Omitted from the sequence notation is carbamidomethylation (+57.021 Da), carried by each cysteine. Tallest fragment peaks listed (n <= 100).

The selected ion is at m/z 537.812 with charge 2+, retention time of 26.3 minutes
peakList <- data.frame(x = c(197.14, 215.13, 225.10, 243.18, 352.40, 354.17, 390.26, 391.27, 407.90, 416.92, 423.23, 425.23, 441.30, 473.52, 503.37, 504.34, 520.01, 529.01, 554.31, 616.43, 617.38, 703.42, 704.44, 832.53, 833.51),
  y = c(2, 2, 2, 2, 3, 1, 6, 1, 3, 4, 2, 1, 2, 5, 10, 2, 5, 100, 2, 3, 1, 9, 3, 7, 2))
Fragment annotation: y3+ (390.26); y4+ (503.37); y5+ (616.43); y6+ (703.42); y6++ (352.40); y7+ (832.53); y7++ (416.92); y8++ (473.52); b2+ (243.18); y7-H2O++ (407.90); b2-H2O+ (225.10); b3-H2O+ (354.17); b5-H2O+ (554.31); a2+ (215.13); precursor-H2O++ (529.01); y3+ 13C (391.27); y4+ 13C (504.34); y5+ 13C (617.38); y6+ 13C (704.44); y7+ 13C (833.51)
Proposed sequence: ELESIISKR, confident
Monoisotopic mass: 1073.6081 Da
Matched intensity: 93%

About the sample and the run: Experimental condition: run type: standard; material: synthetic tryptic peptide pool. MS/MS on Orbitrap Fusion ETD, fragmentation by CID. Fragment masses are of low resolution, good to about 0.5 m/z. Sample: chemically synthesised peptides.